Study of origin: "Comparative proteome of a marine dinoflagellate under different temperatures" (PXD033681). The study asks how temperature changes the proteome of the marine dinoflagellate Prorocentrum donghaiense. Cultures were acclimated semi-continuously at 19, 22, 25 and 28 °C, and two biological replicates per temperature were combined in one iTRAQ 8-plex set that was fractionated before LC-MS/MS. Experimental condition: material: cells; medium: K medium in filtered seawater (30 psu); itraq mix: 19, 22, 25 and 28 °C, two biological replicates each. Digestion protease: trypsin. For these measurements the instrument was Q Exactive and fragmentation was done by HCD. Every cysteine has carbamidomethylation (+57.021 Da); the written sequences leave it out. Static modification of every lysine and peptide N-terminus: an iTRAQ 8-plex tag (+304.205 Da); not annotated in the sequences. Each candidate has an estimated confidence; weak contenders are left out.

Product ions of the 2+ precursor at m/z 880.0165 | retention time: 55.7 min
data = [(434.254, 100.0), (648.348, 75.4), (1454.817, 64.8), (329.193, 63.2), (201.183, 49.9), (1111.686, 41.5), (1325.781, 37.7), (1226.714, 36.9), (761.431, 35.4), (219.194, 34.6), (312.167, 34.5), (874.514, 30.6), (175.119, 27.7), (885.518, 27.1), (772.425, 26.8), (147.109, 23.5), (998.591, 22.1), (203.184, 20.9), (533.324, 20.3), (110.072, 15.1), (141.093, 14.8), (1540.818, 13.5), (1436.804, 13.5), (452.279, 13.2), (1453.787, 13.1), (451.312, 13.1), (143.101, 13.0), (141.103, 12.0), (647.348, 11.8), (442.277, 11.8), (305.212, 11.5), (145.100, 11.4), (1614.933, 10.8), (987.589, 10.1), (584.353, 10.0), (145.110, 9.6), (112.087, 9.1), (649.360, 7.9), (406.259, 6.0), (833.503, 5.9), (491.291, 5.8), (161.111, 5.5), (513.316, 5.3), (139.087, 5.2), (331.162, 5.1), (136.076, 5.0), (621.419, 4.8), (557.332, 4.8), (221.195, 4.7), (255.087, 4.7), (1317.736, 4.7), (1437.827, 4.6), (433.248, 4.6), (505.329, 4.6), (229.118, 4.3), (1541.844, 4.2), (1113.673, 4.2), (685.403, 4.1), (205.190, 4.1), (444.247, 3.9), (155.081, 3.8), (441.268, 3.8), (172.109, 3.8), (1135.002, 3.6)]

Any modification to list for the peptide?
No, nothing to report.

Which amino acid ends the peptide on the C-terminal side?
Arginine, i.e. R.

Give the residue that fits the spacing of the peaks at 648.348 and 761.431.
The gap is 113.083, which matches leucine or isoleucine (L/I), residue mass 113.084.

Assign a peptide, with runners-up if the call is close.
EVDIIISTAAIPGR
Confidence: 99%

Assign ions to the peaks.
434.254 [b1]; 648.348 [b3]; 329.193 [y3]; 1111.686 [y11]; 1325.781 [y13]; 1226.714 [y12]; 761.431 [b4]; 312.167 [y3-NH3]; 874.514 [b5]; 175.119 [y1]; 885.518 [y9]; 772.425 [y8]; 998.591 [y10]; 533.324 [b2]; 442.277 [y4]; 305.212 [whole tag]; 987.589 [b6]; 584.353 [y6]; 112.087 [R-NH3 immonium]; 406.259 [a1]; 491.291 [y10-NH3 2+]; 513.316 [y5]; 331.162 [internal STAA]; 1317.736 [b10]; 505.329 [a2]; 229.118 [internal DI]; 685.403 [y7]; 155.081 [internal PG]; 441.268 [internal VDII]